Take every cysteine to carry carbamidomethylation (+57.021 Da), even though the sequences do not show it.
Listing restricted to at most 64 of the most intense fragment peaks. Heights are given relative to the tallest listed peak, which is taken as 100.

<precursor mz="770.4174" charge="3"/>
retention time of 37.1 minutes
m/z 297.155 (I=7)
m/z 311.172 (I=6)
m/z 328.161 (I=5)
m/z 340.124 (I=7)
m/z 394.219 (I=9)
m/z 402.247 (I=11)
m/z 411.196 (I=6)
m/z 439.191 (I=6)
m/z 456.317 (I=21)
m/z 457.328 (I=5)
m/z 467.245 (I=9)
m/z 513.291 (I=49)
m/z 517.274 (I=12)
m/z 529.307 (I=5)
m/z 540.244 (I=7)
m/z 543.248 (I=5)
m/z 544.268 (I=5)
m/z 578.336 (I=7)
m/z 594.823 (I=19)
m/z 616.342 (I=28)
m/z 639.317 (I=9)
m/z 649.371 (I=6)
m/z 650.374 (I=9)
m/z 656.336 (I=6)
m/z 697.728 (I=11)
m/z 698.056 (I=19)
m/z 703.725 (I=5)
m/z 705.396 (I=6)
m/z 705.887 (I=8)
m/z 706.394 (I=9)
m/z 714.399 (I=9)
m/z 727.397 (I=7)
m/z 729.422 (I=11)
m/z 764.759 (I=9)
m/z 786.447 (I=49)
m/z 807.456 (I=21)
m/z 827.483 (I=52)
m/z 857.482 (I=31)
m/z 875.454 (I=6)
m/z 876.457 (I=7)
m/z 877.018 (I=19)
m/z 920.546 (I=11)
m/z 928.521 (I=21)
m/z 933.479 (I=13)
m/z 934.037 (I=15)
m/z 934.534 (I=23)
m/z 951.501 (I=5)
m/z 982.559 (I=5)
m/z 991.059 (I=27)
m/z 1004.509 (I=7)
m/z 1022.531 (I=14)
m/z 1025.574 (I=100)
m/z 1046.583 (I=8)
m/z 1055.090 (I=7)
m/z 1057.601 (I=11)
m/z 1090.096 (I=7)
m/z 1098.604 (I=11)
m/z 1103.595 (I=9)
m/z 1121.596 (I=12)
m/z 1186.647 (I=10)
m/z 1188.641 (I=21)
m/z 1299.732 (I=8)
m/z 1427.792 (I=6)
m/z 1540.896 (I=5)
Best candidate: FVFLAAGTSGAVYPAAGIVDQVR
How sure: almost certain, 99%
Mods: none
Elemental formula: C107H165N27O30
Monoisotopic mass: 2308.2216 Da
Matched intensity: 49%
Backbone bonds with an ion: 14 of 22
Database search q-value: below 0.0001
Protein: NAD-dependent protein deacylase (cobB, Q1D737)
Precursor neutral mass: 2308.230 Da
Ions assigned:
| m/z | ion |
|---|---|
| 402.25 | y3 |
| 517.27 | y4 |
| 616.34 | y5 |
| 729.42 | y6 |
| 786.45 | y7 |
| 857.48 | y8 |
| 928.52 | y9 |
| 1025.57 | y10 |
| 513.29 | y10++ |
| 1188.64 | y11 |
| 594.82 | y11++ |
| 578.34 | b5 |
| 649.37 | b6 |
| 706.39 | b7 |
| 951.50 | b10 |
| 1022.53 | b11 |
| 1121.60 | b12 |
| 876.46 | b9-H2O |
| 933.48 | b10-H2O |
| 1103.60 | b12-H2O |
| 297.16 | int. PAAG |
Likely also present: LSQNNVLLQLEHISTYPLVK, 3+, precursor 770.43. Ions: y4 456.32, b6 656.34, y7 807.46, y8 920.55, y9 1057.60, y10 1186.65, y11 1299.73, y12 1427.79

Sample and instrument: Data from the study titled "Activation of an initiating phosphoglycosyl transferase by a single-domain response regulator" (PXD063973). Sample origin: Myxococcus xanthus DK 1622. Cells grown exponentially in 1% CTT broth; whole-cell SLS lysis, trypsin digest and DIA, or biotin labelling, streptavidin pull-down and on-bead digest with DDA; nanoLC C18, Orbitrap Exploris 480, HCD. Sample conditions: strain: DK1622 background; material: cells. The proteins underwent trypsin digestion. Note that the data were acquired on Orbitrap Exploris 480 with HCD fragmentation.